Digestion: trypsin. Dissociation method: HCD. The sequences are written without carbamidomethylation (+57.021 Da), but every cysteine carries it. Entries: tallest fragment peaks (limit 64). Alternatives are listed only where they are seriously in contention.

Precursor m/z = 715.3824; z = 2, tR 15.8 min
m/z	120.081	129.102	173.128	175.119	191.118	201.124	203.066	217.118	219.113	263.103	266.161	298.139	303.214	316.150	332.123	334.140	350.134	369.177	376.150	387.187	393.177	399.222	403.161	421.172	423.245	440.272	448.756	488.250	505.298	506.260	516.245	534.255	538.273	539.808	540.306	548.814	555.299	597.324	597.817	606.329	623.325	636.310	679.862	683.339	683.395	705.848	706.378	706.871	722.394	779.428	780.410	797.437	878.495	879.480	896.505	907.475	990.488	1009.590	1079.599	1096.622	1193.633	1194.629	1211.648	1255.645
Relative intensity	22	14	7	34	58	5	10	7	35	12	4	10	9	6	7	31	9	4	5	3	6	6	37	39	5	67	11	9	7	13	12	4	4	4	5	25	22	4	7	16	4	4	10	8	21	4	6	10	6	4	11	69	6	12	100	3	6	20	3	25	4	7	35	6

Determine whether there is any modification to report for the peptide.
None.

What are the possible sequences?
AFDSIVNKDHKR, probability 0.99

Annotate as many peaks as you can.
120.08 is Imm-F, 173.13 is int(SI-28), 175.12 is y1, 191.12 is a2, 201.12 is int(SI), 203.07 is int(DS), 219.11 is b2, 263.10 is int(FD), 266.16 is int(HK), 298.14 is int(DSI-18), 303.21 is y2, 316.15 is int(DSI), 332.12 is int(FDS-18), 334.14 is b3, 350.13 is int(FDS), 393.18 is a4, 399.22 is y6^2+, 403.16 is b4-18, 421.17 is b4, 423.25 is y3-17, 440.27 is y3, 448.76 is y7^2+, 505.30 is y8^2+, 506.26 is a5, 516.25 is b5-18, 534.26 is b5, 538.27 is y4-17, 539.81 is y9-18^2+, 540.31 is y9-17^2+, 548.81 is y9^2+, 555.30 is y4, 597.32 is y10-18^2+, 597.82 is y10-17^2+, 606.33 is y10^2+, 679.86 is y11^2+, 683.40 is y5, 706.38 is p-18^2+, 706.87 is p-17^2+, 779.43 is y6-18, 780.41 is y6-17, 797.44 is y6, 878.50 is y7-18, 879.48 is y7-17, 896.51 is y7, 990.49 is b9, 1009.59 is y8, 1079.60 is y9-17, 1096.62 is y9, 1193.63 is y10-18, 1194.63 is y10-17, 1211.65 is y10, 1255.65 is b11